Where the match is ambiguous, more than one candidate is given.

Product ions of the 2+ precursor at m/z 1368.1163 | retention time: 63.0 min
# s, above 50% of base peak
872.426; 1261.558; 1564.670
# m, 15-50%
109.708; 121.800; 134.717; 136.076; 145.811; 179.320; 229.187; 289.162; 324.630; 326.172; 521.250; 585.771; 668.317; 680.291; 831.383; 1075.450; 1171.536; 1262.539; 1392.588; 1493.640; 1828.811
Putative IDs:
* [-17.0265]-QTIMTSNLNNAATMSVEDYFTMNR	0.90
Mods: cyclisation to pyroglutamate on the N-terminus | Formula: C114H179N31O41S3 | Calculated mass: 2734.2037 Da | Mass error: +5.2 ppm | Backbone bonds with an ion: 11 of 23 | Precursor neutral mass: 2734.218 Da
Assigned peaks: 136.076 (imm Y) | 289.162 (y2) | 326.172 (b3) | 521.250 (y4) | 668.317 (y5) | 831.383 (y6) | 872.426 (b8) | 1075.450 (y8) | 1171.536 (b11) | 1261.558 (y10) | 1392.588 (y11) | 1493.640 (y12) | 1564.670 (y13)

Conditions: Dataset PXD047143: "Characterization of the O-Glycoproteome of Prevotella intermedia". Sampled organism(s): Prevotella intermedia ATCC 25611 = DSM 20706. Recorded for this sample: strain: ATCC 25611. The protease used was trypsin. Which instrument? Orbitrap Fusion Lumos.